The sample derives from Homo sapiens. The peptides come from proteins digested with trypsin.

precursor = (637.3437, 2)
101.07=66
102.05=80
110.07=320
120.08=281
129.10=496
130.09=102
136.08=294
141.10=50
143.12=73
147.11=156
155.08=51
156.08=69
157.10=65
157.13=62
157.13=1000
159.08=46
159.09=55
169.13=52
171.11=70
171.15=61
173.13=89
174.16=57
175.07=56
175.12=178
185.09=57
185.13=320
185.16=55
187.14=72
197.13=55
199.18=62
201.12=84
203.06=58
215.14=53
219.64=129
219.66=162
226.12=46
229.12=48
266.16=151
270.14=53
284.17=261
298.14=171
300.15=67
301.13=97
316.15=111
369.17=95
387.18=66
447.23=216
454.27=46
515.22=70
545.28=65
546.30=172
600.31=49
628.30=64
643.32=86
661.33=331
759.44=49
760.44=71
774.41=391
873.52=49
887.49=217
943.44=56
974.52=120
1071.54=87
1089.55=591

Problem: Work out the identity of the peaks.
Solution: 110.07 [imm. H] | 129.10 [y1-H2O] | 130.09 [y1-NH3] | 136.08 [imm. Y] | 147.11 [y1] | 157.13 [a2] | 173.13 [SI-CO internal] | 175.07 [N(deam)S-CO internal] | 185.13 [b2] | 201.12 [SI internal] | 203.06 [N(deam)S internal] | 229.12 [LN(deam) internal] | 266.16 [y2-H2O] | 284.17 [y2] | 298.14 [LN(deam)S-H2O internal] | 300.15 [b3] | 301.13 [YH internal] | 316.15 [LN(deam)S internal] | 369.17 [b4-H2O] | 387.18 [b4] | 447.23 [y3] | 515.22 [DVYH internal] | 545.28 [y9 2+] | 546.30 [y4] | 643.32 [y5-H2O] | 661.33 [y5] | 774.41 [y6] | 887.49 [y7] | 974.52 [y8] | 1071.54 [y9-H2O] | 1089.55 [y9]

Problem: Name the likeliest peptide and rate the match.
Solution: ALN(deam)SIIDVYHK, very strong

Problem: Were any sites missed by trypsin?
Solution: No, none.